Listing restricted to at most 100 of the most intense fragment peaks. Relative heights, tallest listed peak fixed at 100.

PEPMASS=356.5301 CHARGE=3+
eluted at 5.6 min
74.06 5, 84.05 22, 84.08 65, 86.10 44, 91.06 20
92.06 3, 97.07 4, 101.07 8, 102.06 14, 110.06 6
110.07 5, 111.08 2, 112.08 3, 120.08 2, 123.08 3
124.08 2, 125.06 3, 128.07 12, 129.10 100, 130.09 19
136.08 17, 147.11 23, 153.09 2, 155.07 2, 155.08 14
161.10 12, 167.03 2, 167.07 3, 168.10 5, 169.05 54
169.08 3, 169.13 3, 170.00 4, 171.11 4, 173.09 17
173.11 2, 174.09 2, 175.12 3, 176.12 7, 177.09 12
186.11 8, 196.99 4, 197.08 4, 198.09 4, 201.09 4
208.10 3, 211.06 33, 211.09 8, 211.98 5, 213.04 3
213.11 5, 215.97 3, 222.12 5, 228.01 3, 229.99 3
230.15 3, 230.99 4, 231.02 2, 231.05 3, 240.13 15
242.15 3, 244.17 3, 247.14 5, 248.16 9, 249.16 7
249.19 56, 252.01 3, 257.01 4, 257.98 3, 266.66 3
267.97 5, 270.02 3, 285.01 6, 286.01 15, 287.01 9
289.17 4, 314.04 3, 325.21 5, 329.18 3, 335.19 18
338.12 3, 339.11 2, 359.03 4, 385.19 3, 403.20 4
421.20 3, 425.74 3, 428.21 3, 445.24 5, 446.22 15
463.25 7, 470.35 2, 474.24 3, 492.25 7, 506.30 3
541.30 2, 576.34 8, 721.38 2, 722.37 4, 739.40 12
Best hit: AEKYLQSTK, probability 99%
Mods: none
Formula: C47H78N12O16
Error: +2.4 ppm
Explained intensity: 48%
Bonds covered: 7 of 8
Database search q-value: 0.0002
From protein: Glutamine synthetase (glnA, A0A0K2G9R8)
Protein positions: 112-120
Observed mass: 1066.568 Da
Explained peaks:
- 74.06: y1++
- 84.05: immonium E-H2O
- 84.08: immonium K-NH3
- 86.10: immonium L/I
- 101.07: immonium Q
- 102.06: immonium E
- 129.10: y1-H2O+
- 130.09: y1-NH3+
- 136.08: immonium Y
- 147.11: y1+
- 168.10: y3++
- 173.09: a2+
- 201.09: b2+
- 230.15: y2-H2O+
- 248.16: y2+
- 329.18: b3+
- 335.19: y3+
- 425.74: y7-NH3++
- 445.24: y4-H2O+
- 446.22: y4-NH3+
- 463.25: y4+
- 474.24: b4-H2O+
- 492.25: b4+
- 576.34: y5+
- 721.38: y6-H2O+
- 722.37: y6-NH3+
- 739.40: y6+

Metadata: Taxonomy: Nitrospira moscoviensis. Digested with trypsin. Spectrometer: Q Exactive.